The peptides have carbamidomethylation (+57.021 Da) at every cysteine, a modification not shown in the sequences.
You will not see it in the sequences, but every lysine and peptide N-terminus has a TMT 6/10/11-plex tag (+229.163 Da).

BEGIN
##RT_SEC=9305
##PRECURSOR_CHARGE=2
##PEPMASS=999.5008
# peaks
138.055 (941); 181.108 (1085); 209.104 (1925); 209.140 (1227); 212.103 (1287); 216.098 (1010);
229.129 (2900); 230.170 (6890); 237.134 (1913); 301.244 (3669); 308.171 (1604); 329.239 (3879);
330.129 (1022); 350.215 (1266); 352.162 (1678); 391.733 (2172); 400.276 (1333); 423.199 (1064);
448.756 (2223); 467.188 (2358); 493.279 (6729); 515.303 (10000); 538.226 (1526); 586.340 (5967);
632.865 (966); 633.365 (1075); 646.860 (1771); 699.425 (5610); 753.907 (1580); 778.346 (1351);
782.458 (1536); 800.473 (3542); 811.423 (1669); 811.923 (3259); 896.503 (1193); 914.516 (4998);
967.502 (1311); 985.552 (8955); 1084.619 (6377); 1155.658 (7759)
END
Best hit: VADALTNAVAHVDDM(ox)PN
How sure: 0.90
Other possibilities: none
Monoisotopic mass: 1996.9727 Da; Protein: Hemoglobin subunit alpha (HBA1, P69905); Species: Homo sapiens; Observed mass: 1996.987 Da; Peptide ends: one end was not made by the enzyme; Order not shown by the fragments: V12-D13, M15-N17
Fragment annotation: 181.108 [int. AH-CO]; 209.104 [int. AH]; 209.140 [int. HV-CO]; 212.103 [y2-H2O]; 216.098 [int. TN]; 230.170 [whole tag]; 237.134 [int. HV]; 301.244 [a1]; 308.171 [int. VAH]; 329.239 [b1]; 330.129 [int. VDD]; 352.162 [int. HVD]; 400.276 [b2]; 423.199 [int. AHVD]; 467.188 [int. HVDD]; 515.303 [b3]; 586.340 [b4]; 646.860 [b11 2+]; 699.425 [b5]; 753.907 [b13 2+]; 782.458 [b6-H2O]; 800.473 [b6]; 811.423 [b14 2+]; 811.923 [b14 2+ 13C]; 896.503 [b7-H2O]; 914.516 [b7]; 985.552 [b8]; 1084.619 [b9]; 1155.658 [b10]

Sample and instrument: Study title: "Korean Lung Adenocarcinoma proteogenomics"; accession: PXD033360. The sample comes from Homo sapiens. The sample: material: lung tissue; clinical group: never-smoker lung adenocarcinoma without EGFR or ALK alteration; extract: tryptic peptides, high-pH reversed-phase fraction, global proteome; fraction: 11. The sample was digested using trypsin. Measured on Q Exactive (HCD).